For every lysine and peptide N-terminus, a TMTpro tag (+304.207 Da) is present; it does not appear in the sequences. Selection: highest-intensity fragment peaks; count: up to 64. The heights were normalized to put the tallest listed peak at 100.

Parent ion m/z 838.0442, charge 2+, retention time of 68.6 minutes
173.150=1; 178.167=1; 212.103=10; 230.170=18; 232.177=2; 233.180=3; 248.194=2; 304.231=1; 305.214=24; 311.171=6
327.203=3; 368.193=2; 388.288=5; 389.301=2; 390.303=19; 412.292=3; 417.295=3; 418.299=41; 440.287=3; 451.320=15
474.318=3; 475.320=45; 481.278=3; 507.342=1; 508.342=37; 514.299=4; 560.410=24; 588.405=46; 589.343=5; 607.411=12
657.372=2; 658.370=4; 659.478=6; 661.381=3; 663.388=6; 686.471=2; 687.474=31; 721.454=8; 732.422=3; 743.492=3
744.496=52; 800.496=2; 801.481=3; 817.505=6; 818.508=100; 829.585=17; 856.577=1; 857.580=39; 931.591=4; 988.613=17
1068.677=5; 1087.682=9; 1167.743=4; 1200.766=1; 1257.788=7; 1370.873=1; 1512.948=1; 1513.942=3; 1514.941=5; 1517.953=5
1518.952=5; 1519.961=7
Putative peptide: IGIVGLPNVGK
Reliability: very high, 99%
Chemical formula: C65[13C]14H137N15[15N]4O19
Monoisotopic mass: 1674.0689 Da
Precursor error: +2.9 ppm
Matched intensity: 83%
Cleavages seen: 10 of 10
Protein's organism: Mus musculus
Neutral mass: 1674.074 Da
Peak annotations:
173.150=1 "?"; 178.167=1 "?"; 212.103=10 "int. PN"; 230.170=18 "?"; 232.177=2 "?"; 233.180=3 "?"; 248.194=2 "?"; 304.231=1 "?"; 305.214=24 "intact tag"; 311.171=6 "int. PNV"
327.203=3 "int. GIVG"; 368.193=2 "int. PNVG"; 388.288=5 "?"; 389.301=2 "?"; 390.303=19 "a1"; 412.292=3 "?"; 417.295=3 "?"; 418.299=41 "b1"; 440.287=3 "?"; 451.320=15 "y1"
474.318=3 "?"; 475.320=45 "b2"; 481.278=3 "?"; 507.342=1 "?"; 508.342=37 "y2"; 514.299=4 "?"; 560.410=24 "a3"; 588.405=46 "b3"; 589.343=5 "?"; 607.411=12 "y3"
657.372=2 "?"; 658.370=4 "?"; 659.478=6 "a4"; 661.381=3 "?"; 663.388=6 "?"; 686.471=2 "?"; 687.474=31 "b4"; 721.454=8 "y4"; 732.422=3 "?"; 743.492=3 "?"
744.496=52 "b5"; 800.496=2 "?"; 801.481=3 "y5-NH3"; 817.505=6 "?"; 818.508=100 "y5"; 829.585=17 "a6"; 856.577=1 "?"; 857.580=39 "b6"; 931.591=4 "y6"; 988.613=17 "y7"
1068.677=5 "b8"; 1087.682=9 "y8"; 1167.743=4 "b9"; 1200.766=1 "y9"; 1257.788=7 "y10"; 1370.873=1 "?"; 1512.948=1 "?"; 1513.942=3 "?"; 1514.941=5 "?"; 1517.953=5 "?"
1518.952=5 "?"; 1519.961=7 "?"

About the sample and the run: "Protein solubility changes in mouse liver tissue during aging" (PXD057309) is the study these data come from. Sampled organism(s): Mus musculus. Sample details: run type: fraction series; material: liver; fraction: 15. The digest was prepared with trypsin. Acquisition: HCD on Orbitrap Exploris 480.